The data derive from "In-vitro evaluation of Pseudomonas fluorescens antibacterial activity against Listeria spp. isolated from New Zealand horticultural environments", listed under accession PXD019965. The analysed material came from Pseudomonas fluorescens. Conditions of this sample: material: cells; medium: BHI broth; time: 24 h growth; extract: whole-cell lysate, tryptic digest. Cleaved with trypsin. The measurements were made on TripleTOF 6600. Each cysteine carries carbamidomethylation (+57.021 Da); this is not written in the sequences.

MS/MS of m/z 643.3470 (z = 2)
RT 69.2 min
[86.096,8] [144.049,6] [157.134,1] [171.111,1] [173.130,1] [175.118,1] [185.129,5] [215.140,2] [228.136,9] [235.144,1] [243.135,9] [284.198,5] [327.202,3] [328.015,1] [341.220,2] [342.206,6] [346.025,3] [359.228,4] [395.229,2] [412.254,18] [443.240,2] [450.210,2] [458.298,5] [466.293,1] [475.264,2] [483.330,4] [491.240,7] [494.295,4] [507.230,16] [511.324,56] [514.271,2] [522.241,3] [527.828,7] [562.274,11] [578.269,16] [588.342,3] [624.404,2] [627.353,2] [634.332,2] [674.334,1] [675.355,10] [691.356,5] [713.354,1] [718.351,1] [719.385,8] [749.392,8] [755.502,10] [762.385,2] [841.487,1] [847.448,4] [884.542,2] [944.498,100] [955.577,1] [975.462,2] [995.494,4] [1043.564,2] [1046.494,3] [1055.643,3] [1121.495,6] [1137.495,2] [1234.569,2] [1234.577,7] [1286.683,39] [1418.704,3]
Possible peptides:
#1 ELVPQMLATQR 0.99
Modifications: none
Calculated mass: 1284.6860 Da
Error: -5.1 ppm
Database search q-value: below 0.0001
Measured neutral mass: 1284.679 Da
Assigned peaks:
- imm(L/I), 86.096
- y1, 175.118
- a2, 215.140
- b2, 243.135
- b3, 342.206
- y4, 475.264
- y5, 588.342
- y6, 719.385
- y7, 847.448
- y8, 944.498
- y9, 1043.564